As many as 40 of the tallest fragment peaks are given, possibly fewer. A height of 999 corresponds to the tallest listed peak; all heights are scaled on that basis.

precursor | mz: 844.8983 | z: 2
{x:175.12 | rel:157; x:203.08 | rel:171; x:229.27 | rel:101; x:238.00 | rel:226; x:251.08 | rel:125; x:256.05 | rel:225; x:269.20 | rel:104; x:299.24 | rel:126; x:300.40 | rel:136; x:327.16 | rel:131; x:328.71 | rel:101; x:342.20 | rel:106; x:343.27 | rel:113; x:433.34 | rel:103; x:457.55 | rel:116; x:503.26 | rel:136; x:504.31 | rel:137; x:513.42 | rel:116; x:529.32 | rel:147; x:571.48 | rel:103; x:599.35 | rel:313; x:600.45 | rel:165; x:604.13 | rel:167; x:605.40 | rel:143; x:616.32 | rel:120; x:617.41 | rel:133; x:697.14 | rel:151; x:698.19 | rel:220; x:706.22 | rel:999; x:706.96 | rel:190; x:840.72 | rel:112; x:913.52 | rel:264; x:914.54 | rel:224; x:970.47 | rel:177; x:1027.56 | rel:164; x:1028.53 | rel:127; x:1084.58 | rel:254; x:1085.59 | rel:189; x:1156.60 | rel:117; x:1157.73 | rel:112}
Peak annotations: 175.12 is y1, 251.08 is a2, 342.20 is y3-17, 457.55 is y8^2, 605.40 is b6, 706.22 is y15^2, 913.52 is y8, 970.47 is b11 or y9, 1027.56 is y10, 1028.53 is y10+i, 1084.58 is y11
Hits:
1. FMPSAAGGGPPDMNAIR, 0.90
Elemental formula: C72H113N21O22S2
Calculated monoisotopic mass: 1687.7810 Da
Error: +0.6 ppm
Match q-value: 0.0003
Order not shown by the fragments: F1-M2, P3-A6, P10-I16

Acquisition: The sample originates from Methylorubrum extorquens PA1. Sample details: strain: PA1; material: bacterial cells. Digestion protease: trypsin. Fragmentation by HCD; spectra measured on Orbitrap Fusion. Expect fragment mass errors of up to 0.5 m/z.